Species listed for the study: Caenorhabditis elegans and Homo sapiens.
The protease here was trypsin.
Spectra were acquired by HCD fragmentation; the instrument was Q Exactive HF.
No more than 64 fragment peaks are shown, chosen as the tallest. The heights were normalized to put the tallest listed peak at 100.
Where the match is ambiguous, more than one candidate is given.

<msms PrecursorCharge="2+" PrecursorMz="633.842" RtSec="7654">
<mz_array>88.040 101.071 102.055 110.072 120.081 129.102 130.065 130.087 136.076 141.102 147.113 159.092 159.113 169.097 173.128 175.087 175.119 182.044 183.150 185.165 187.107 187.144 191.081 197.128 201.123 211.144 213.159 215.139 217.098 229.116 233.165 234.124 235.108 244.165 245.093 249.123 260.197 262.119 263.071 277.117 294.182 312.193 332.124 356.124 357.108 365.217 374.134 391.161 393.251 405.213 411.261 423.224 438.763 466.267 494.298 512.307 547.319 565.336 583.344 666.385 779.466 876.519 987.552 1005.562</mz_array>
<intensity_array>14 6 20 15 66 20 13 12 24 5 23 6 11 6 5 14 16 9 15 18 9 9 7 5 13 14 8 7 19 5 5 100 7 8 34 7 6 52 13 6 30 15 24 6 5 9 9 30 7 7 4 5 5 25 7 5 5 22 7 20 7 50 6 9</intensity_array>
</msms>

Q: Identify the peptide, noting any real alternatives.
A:
* NFEPLTVTAFK (confidence 99%)

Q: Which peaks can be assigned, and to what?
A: 102.055 = imm. E | 120.081 = imm. F | 129.102 = y1-H2O | 130.087 = y1-NH3 | 147.113 = y1 | 173.128 = int(TV-CO) | 183.150 = int(PL-CO) | 187.144 = int(LT-CO) | 197.128 = int(LT-H2O) | 201.123 = int(TV) | 211.144 = int(PL) | 215.139 = int(LT) | 234.124 = a2 | 245.093 = b2-NH3 | 249.123 = int(FE-CO) | 262.119 = b2 | 277.117 = int(FE) | 294.182 = y2 | 312.193 = int(PLT) | 365.217 = y3 | 374.134 = b3-NH3 | 391.161 = b3 | 411.261 = int(PLTV) | 438.763 = y8++ | 466.267 = y4 | 512.307 = int(PLTVT) | 547.319 = y5-H2O | 565.336 = y5 | 583.344 = int(PLTVTA) | 666.385 = y6 | 779.466 = y7 | 876.519 = y8 | 987.552 = y9-H2O | 1005.562 = y9